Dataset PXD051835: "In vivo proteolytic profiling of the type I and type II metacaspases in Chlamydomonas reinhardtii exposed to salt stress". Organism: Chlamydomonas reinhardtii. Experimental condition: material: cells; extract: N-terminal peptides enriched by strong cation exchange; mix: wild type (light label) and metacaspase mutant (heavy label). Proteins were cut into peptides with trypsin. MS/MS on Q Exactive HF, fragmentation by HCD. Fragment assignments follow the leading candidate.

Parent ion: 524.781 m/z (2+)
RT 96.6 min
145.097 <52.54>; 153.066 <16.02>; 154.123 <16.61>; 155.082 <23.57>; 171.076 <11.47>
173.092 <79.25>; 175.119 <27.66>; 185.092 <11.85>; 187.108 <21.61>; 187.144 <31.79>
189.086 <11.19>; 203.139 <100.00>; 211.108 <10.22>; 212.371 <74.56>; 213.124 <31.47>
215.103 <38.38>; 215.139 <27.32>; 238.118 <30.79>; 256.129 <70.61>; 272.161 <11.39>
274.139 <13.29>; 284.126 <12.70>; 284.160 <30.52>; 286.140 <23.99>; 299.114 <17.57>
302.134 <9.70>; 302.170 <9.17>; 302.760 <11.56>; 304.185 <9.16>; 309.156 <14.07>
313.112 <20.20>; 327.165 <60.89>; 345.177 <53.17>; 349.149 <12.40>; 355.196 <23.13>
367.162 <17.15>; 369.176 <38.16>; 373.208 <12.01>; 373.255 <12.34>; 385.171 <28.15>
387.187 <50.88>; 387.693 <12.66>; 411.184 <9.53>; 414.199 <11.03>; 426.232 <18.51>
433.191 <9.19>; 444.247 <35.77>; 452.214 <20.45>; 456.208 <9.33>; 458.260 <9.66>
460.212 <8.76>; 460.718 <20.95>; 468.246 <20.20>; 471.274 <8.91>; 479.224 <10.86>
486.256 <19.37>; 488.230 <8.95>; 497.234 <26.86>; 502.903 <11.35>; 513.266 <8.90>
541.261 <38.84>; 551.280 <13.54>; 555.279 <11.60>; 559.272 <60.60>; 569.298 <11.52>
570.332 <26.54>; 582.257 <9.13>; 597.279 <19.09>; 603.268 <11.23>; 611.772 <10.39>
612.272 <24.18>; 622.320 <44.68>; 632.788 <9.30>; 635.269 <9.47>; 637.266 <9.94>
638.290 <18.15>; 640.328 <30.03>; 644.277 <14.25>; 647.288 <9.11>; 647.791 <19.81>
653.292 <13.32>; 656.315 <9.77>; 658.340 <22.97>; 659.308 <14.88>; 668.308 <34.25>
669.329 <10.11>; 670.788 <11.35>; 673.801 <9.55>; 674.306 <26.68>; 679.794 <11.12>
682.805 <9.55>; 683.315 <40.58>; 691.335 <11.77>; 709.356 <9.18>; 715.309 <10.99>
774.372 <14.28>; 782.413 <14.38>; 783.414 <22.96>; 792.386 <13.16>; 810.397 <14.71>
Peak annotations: y2 +LA (203.139); y3 +T (304.185); b2 +AT (173.092); b3 +T (274.139); b4 +A (345.177); b5 +V (444.247); b6 +D (559.272); b7 +V (658.340); y4-H2O (373.208); b2-H2O (155.082); b3-H2O (256.129); b4-H2O (327.165); b5-H2O (426.232); b6-H2O (541.261); b7-H2O (640.328); a2 (145.097); internal-TAV (272.161); internal-DVS-H2O (284.126); internal-STL-H2O (284.160); internal-AVD (286.140); internal-DVS (302.134); internal-STL (302.170); internal-TAVD (387.187)
Likeliest peptide: ATTAVDVSTLA
Match probability: 99%
Other candidates: none
Elemental formula: C44H77N11O18
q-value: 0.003
From protein: Translation initiation factor IF-2, chloroplastic (CHLRE_07g341850v5, A0A2K3DKN2)
Measured neutral mass: 1047.547 Da
Order not shown by the fragments: A1-T2, L10-A11